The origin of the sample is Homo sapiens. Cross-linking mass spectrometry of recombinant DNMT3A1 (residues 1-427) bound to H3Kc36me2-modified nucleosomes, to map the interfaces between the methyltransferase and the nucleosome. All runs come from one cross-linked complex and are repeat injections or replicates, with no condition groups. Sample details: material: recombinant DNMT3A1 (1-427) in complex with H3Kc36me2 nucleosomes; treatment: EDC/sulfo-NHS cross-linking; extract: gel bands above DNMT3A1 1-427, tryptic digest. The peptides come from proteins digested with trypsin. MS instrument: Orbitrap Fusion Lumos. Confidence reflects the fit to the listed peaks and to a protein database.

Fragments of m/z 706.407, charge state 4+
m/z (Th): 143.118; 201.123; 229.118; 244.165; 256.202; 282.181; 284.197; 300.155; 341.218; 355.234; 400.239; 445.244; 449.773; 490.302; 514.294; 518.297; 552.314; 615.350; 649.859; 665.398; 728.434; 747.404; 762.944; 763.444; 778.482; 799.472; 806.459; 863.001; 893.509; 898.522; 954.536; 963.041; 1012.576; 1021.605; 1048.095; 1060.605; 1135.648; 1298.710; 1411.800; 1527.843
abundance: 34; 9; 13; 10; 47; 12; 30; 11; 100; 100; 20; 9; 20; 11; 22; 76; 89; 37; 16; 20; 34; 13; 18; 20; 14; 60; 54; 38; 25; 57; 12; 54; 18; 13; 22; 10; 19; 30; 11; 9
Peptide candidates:
- (cam)-LIAYPIAVEALSLIYNKDLLPNPPK (prob. 0.70)
Precursor neutral mass: 2821.599 Da
Assignments:
  143.118 a1
  201.123 int(LS)
  229.118 int(VE)
  244.165 y2
  256.202 a2
  282.181 int(PIA)
  284.197 b2
  300.155 int(AVE)
  341.218 y3
  355.234 b3
  445.244 int(IAYP)
  490.302 a4
  518.297 b4
  552.314 y5
  615.350 b5
  649.859 y11++
  665.398 y6
  728.434 b6
  762.944 y13++
  763.444 y13++ isotope
  778.482 y7
  799.472 b7
  806.459 y14++
  863.001 y15++
  893.509 y8
  954.536 y17-NH3++
  963.041 y17++
  1012.576 y18++
  1021.605 y9
  1048.095 y19++
  1135.648 y10
  1411.800 precursor++